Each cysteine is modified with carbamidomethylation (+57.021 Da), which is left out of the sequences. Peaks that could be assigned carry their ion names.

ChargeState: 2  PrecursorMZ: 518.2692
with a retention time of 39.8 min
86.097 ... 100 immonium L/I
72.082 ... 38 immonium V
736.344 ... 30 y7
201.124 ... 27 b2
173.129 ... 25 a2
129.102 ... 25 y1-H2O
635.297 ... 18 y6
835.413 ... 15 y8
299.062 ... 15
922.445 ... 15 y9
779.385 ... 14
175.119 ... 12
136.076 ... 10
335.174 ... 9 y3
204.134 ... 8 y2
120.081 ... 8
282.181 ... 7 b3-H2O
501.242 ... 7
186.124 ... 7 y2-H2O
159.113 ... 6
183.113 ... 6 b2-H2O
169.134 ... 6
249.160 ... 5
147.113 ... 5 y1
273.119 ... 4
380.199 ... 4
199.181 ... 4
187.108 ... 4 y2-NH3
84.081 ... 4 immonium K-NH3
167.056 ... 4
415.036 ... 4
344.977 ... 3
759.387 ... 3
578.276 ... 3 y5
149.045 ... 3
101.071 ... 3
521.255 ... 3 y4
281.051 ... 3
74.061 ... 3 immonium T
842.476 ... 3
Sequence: ISVTGGWMGK (firm)
Modified residues: none
Formula: C46H74N12O13S
Theoretical neutral mass: 1034.5219 Da
Share of listed intensity explained: 75%
Protein's organism: Synechocystis sp.
Measured neutral mass: 1034.524 Da
Residues the ladder does not order: none

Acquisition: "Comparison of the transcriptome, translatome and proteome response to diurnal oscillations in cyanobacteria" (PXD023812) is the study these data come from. The sample is from Synechocystis sp. PCC 6803 substr. GT-I. The study asks why oscillating transcription under day-night cycles does not translate into oscillating protein levels in cyanobacteria. Synechocystis sp. PCC 6803 was grown in a turbidostat photobioreactor under an artificial sinusoidal day-night light regime and sampled at five diurnal time points in duplicate. The runs are the shotgun proteomics layer of a transcriptome, translatome and proteome comparison. Recorded for this sample: strain: PCC 6803 substrain GT-I; material: cells; medium: BG-11; setting: turbidostat photobioreactor, artificial day-night light regime, 7% CO2. The proteins underwent trypsin digestion. How were the spectra acquired? On Q Exactive HF, using HCD.